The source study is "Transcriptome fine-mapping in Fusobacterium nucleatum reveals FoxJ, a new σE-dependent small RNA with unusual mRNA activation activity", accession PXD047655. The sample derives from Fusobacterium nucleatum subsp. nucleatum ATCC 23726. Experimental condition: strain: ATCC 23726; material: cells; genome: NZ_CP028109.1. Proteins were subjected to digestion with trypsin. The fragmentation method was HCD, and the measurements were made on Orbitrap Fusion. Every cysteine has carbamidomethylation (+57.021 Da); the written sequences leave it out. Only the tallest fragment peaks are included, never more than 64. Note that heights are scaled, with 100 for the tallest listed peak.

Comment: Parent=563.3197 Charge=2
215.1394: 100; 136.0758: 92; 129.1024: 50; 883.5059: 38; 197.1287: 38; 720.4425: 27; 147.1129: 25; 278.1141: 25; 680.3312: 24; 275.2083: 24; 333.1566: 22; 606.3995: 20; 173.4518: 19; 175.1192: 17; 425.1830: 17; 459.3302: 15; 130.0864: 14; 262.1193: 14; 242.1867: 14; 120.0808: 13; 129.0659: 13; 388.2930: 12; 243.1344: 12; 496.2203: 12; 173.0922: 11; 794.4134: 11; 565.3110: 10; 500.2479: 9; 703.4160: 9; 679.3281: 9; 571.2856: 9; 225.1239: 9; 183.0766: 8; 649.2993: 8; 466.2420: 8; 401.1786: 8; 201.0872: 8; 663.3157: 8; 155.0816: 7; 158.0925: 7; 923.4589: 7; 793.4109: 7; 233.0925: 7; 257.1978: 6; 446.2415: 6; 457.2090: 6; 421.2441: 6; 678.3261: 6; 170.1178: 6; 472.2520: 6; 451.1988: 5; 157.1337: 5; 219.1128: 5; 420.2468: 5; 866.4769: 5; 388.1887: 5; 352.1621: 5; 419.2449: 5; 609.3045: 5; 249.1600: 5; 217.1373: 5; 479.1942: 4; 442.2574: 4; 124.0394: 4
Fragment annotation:
215.14 → a2+
136.08 → imm. Y
129.10 → y1-H2O+
883.51 → y7+
720.44 → y6+
147.11 → y1+
278.11 → int YN
275.21 → y2+
333.16 → int NFA
606.40 → y5+
425.18 → int YNF
459.33 → y4+
130.09 → y1-NH3+
262.12 → int NF
242.19 → int LK
120.08 → imm. F
388.29 → y3+
243.13 → b2+
496.22 → int YNFA
703.42 → y6-NH3+
225.12 → b2-H2O+
649.30 → b5-H2O+
257.20 → y2-H2O+
446.24 → int NFAL
219.11 → int FA
866.48 → y7-NH3+
388.19 → b3-H2O+
442.26 → y7++
Best candidate: EIYNFALKK [near certain, 99%]
Calculated monoisotopic mass: 1124.6230 Da
Share of listed intensity explained: 65%
Order not shown by the fragments: E1-I2